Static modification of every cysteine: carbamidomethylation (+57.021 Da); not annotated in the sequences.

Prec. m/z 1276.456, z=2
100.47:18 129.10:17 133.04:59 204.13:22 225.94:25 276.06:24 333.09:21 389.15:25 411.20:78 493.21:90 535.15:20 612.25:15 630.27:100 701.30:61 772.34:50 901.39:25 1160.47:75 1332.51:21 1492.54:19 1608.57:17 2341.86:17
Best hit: [-17.0265]-QWLCDGSDDCGDGSDEAAHCEGK
How sure: 0.90
Runners-up: n/a
Formula: C99H142N30O44S3 | Backbone bonds with an ion: 10 of 22 | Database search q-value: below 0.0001 | Source protein: Prolow-density lipoprotein receptor-related protein 1 (Lrp1, Q91ZX7) | Protein positions: 2751-2773 | Protein's organism: Mus musculus | Order taken from the database: Q1-L3, C4-D9, G11-D12, G13-D15, C20-E21, G22-K23
Ions assigned: 630.27 -> y5 | 493.21 -> y4 | 411.20 -> b3 | 1160.47 -> y11 | 701.30 -> y6 | 133.04 -> imm(C(cam)) | 772.34 -> y7 | 901.39 -> y8 | 389.15 -> LCD internal | 276.06 -> CD internal | 204.13 -> y2 | 1332.51 -> y13 | 333.09 -> CDG internal | 1492.54 -> y14 | 129.10 -> y1-H2O | 612.25 -> y5-H2O

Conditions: The sample analysed here came from Mus musculus. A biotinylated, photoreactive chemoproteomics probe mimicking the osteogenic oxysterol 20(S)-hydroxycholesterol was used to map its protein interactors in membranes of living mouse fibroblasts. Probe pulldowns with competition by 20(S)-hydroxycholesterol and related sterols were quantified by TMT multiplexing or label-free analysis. Recorded for this sample: strain: NIH3T3; material: cell lysate; extract: biotinylated 20(S)-hydroxycholesterol probe pulldown. Enzymatic digestion was performed using trypsin. The data were collected using HCD fragmentation.